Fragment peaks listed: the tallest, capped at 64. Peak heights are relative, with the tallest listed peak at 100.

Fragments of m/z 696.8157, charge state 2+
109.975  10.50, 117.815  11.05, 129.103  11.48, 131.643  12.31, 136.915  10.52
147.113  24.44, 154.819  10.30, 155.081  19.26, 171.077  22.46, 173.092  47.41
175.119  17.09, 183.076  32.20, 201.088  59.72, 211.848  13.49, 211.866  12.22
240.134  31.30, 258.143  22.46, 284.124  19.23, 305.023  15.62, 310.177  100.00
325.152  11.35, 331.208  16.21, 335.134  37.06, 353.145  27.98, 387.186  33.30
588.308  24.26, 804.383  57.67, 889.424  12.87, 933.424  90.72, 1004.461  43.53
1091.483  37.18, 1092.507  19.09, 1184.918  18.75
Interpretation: EATSAETDQEGVR
Conf.: 99%
Modifications: none
Chemical formula: C54H89N17O26
Monoisotopic mass: 1391.6165 Da
Intensity explained: 44%
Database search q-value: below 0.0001
Fragment ions: 173.092 a2 | 175.119 y1 | 183.076 b2-18 | 201.088 b2 | 284.124 b3-18 | 331.208 y3 | 588.308 y5 | 804.383 y7 | 933.424 y8 | 1004.461 y9

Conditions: Material from Bacillus subtilis subsp. subtilis str. 168 was analysed. Enzyme: trypsin. The spectra were recorded on Q Exactive.